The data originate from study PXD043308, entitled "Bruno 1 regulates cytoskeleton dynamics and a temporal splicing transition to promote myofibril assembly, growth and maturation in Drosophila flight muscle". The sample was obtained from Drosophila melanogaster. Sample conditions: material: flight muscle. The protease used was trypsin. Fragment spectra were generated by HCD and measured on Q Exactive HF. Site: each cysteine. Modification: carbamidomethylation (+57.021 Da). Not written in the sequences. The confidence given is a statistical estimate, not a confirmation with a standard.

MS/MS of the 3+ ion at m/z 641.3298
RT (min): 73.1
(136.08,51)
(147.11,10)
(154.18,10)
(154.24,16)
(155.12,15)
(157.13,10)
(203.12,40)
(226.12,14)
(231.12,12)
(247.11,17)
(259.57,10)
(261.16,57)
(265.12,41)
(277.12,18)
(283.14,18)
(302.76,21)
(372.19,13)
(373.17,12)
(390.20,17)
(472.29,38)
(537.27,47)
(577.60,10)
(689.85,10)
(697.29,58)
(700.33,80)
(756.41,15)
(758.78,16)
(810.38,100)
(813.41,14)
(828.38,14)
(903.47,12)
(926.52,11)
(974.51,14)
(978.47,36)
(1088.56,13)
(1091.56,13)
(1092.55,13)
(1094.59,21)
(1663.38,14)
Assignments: [(147.11, "y_1"), (261.16, "y_2"), (390.20, "y_3"), (537.27, "y_4"), (700.33, "y_5"), (813.41, "y_6"), (1094.59, "y_9"), (828.38, "b_7"), (372.19, "y_3-18"), (373.17, "y_3-17"), (697.29, "b_6-18"), (810.38, "b_7-18"), (978.47, "b_9-18"), (1091.56, "b_10-18"), (265.12, "a_2"), (277.12, "int(FE)"), (136.08, "immonium Y"), (1092.55, "b_10-18 13C")]
Peptide candidates:
  EYGLDHLPALIYFENK (prob. 90%)
Modified residues: none; Calculated mass: 1920.9622 Da; Backbone bonds with an ion: 7 of 15; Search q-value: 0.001; From protein: Hulk, isoform F (hlk, E1JGY6); Organism: Drosophila melanogaster; Precursor neutral mass: 1920.968 Da; Order not fixed by the main ion series: E1-L7, P8-L10